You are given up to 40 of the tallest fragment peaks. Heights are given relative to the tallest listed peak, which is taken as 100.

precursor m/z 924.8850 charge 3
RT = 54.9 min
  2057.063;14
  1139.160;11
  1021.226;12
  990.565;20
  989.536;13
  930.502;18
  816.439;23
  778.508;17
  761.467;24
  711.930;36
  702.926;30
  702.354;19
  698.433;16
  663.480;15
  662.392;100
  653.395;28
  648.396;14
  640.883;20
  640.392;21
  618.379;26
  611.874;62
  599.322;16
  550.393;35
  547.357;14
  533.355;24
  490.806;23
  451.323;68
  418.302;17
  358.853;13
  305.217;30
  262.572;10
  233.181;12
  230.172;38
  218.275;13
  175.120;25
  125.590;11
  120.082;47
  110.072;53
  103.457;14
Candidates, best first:
1. (tmtpro)-K(tmtpro)ENIETVVTGSLDDLVK(tmtpro), probability 99%
PTMs: a TMTpro tag on the N-terminus, a TMTpro tag on K1 and a TMTpro tag on K17; Theoretical neutral mass: 2771.6102 Da; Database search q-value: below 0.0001; Precursor neutral mass: 2771.633 Da
Identified fragments: 451.323 [y1], 550.393 [y2], 663.480 [y3], 778.508 [y4], 490.806 [b3^2], 547.357 [b4^2], 611.874 [b5^2], 662.392 [b6^2], 711.930 [b7^2], 761.467 [b8^2], 653.395 [b6-18^2], 702.926 [b7-18^2], 305.217 [whole tag]

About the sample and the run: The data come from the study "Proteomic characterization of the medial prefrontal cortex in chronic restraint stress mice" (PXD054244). Taxon: Mus musculus. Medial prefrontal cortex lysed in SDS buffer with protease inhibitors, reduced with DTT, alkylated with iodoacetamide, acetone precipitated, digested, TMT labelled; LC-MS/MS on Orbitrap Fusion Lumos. Protease for the digest: trypsin. Mass spectrometer: Orbitrap Fusion Lumos.